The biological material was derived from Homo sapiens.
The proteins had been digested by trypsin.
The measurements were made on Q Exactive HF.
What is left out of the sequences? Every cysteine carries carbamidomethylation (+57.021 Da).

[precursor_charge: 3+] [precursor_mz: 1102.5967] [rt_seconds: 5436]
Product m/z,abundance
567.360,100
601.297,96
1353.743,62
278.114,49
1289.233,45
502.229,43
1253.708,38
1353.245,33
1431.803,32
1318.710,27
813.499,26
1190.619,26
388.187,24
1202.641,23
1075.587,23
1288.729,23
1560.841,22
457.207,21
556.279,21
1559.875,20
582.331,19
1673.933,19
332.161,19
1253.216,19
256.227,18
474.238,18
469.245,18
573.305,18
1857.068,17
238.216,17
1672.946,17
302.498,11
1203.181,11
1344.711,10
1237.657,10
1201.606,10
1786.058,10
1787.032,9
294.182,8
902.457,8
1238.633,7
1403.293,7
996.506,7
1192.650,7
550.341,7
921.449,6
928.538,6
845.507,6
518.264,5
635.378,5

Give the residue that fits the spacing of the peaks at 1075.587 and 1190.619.
It works out to 115.032, which fits aspartate (D) (residue mass 115.027).

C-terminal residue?
It is arginine (R).

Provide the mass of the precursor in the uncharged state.
3304.768 Da, obtained as 3 × (m/z − 1.00728).

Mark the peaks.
{"567.36": "y5", "813.50": "y7 +FV", "928.54": "y8 +D", "1075.59": "y9 +F", "1190.62": "y10 +D", "1318.71": "y11 +K", "1431.80": "y12 +L", "1559.88": "y13 +Q", "1672.95": "y14 +L", "1786.06": "y15 +L", "1857.07": "y16 +A", "1253.22": "y22++", "1288.73": "y23++ +A", "1353.25": "y24++ +E", "388.19": "b3 +(pyro)-QLY", "502.23": "b4 +N", "601.30": "b5 +V", "550.34": "y5-NH3", "1344.71": "y24-NH3++", "1238.63": "b22-NH3++", "474.24": "a4", "573.31": "a5", "278.11": "int. YN", "294.18": "int. VPP", "1253.71": "y22++ iso1", "1289.23": "y23++ iso1", "1353.74": "y24++ iso1"}

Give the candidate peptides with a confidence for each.
(pyro)-QLYNVEATSYALLALLQLKDFDFVPPVVR
Estimated confidence: high

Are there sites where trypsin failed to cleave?
1 missed, following K19.

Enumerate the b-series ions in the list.
b3, b4 and b5.

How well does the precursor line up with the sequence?
The expected m/z is 1102.5989, making the error -2.0 ppm.